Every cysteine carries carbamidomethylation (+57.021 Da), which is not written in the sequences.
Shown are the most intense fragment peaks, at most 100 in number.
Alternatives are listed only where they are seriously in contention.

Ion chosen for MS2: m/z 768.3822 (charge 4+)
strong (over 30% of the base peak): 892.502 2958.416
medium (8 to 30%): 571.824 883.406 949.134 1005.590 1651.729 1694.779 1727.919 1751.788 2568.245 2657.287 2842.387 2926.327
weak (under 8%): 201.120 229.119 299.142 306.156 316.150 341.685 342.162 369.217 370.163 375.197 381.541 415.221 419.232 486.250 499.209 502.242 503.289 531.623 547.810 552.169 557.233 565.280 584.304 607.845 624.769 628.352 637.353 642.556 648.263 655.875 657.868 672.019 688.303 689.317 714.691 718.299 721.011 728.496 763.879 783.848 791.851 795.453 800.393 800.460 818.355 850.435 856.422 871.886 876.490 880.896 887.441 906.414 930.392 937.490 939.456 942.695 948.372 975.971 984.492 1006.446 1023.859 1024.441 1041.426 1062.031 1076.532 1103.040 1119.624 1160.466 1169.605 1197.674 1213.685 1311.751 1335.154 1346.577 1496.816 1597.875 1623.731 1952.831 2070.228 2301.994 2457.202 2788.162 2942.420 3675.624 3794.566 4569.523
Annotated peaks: 201.12 [a2], 229.12 [b2], 306.16 [internal-PAH], 316.15 [b3], 341.69 [y6++], 375.20 [y3], 415.22 [b4], 486.25 [b5], 503.29 [y9++], 565.28 [y5-H2O], 571.82 [y10++], 655.88 [y12++], 689.32 [b17+++], 763.88 [prec-H2O++++], 795.45 [y7], 800.39 [b7], 871.89 [b14-H2O++], 880.90 [b14++], 892.50 [y8], 937.49 [y16++], 1005.59 [y9], 1024.44 [b17-H2O++], 1062.03 [y18-NH3++], 1213.69 [y11], 1496.82 [y13], 1597.88 [y14], 2457.20 [y20], 2568.25 [y21-NH3], 2842.39 [y24]
Call: LDSVAQWMEHFETWPAHLPIVAHAER - 99%
Elemental formula: C141H204N38O38S
Precursor error: +2.5 ppm
Matched intensity: 41%
Backbone bonds with an ion: 17 of 25
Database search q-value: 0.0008
Organism: Mus musculus

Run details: In terms of species, the sample is from Mus musculus. Digested with trypsin. What were the spectra measured on? timsTOF Pro. Multiply charged fragments may be listed at their singly charged m/z, since the data were charge-deconvoluted.